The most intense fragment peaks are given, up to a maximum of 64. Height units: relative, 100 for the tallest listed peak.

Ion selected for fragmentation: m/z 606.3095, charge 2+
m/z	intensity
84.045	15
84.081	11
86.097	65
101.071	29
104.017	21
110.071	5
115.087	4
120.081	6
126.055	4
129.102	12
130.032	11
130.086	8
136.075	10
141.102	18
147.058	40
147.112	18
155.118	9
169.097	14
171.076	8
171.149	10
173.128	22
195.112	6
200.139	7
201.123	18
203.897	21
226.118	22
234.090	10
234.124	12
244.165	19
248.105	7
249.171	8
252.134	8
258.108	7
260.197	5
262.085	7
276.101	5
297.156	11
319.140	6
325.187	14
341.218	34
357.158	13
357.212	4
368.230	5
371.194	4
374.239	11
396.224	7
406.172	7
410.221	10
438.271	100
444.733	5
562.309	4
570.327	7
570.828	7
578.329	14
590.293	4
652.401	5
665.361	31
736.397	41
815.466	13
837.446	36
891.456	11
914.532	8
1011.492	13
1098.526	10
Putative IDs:
1. LSC[Propionamide]TASGFNIK (fairly high)
Molecular formula: C52H86N14O17S; Error: +2.3 ppm; Explained intensity: 38%; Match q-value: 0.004; Neutral mass: 1210.604 Da
Fragment assignments: 86.097: Imm-L/I, 736.397: y_7, 837.446: y_8, 665.361: y_6, 173.128: a_2, 147.112: y_1, 201.123: b_2, 578.329: y_5, 1011.492: y_9, 357.158: b_3-H2O, 129.102: y_1-H2O, 84.081: Imm-K-NH3, 374.239: y_3, 1098.526: y_10, 410.221: y_8-H2O^2, 130.086: y_1-NH3, 406.172: int(SGFN), 120.081: Imm-F, 319.140: int(GFN), 260.197: y_2, 357.212: y_3-NH3

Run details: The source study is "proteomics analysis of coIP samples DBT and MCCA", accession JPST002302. Source organism: Mus musculus. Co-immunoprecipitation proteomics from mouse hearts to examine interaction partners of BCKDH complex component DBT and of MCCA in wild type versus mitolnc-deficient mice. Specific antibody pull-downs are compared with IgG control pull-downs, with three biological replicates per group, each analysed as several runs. Recorded for this sample: treatment: IgG control pull-down. The sample was digested using trypsin. These are HCD spectra acquired on Q Exactive.